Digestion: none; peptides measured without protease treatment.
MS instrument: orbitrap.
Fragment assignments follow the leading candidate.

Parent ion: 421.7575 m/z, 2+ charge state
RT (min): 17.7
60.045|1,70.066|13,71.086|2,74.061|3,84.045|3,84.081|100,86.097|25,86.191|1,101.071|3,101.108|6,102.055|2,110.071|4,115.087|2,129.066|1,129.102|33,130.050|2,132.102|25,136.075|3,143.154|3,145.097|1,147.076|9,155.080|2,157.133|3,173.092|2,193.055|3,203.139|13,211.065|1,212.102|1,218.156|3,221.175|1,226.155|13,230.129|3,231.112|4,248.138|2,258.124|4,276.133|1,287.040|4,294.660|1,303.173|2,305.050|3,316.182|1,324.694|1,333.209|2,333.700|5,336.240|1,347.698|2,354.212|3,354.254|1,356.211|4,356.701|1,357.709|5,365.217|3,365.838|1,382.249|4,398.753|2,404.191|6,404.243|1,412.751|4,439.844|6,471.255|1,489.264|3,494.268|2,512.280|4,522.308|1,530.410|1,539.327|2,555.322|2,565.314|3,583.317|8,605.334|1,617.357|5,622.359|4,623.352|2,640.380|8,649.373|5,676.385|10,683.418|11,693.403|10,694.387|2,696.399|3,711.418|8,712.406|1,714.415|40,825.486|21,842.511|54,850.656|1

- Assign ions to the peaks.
    132.10 y1
  203.14 y2
  489.26 y5
  617.36 y6
  714.42 y7
  357.71 y7(2+)
  226.16 b2
  354.25 b3
  539.33 b5
  640.38 b6
  711.42 b7
  356.21 b7(2+)
  471.26 y5-H2O
  696.40 y7-H2O
  336.24 b3-H2O
  522.31 b5-NH3
  622.36 b6-H2O
  623.35 b6-NH3
  693.40 b7-H2O
  694.39 b7-NH3
  347.70 b7-NH3(2+)
  101.11 a1
  683.42 a7
  412.75 p-H2O(2+)
  842.51 p
  354.21 PKQ internal
  512.28 PKQGT internal
  583.32 PKQGTA internal
  70.07 imm(P)
  74.06 imm(T)
  84.05 imm(Q-NH3)
  84.08 imm(K-NH3)
  86.10 imm(L/I)
  101.07 imm(Q)

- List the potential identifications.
  KPKQGTAL (99%)

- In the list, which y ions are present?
  y1, y2, y5, y6 and y7.

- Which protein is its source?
  Protein PRR14L (PRR14L, Q5THK1), residues 589 to 596.

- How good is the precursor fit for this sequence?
  With a calculated m/z of 421.7584, the error comes to -2.0 ppm.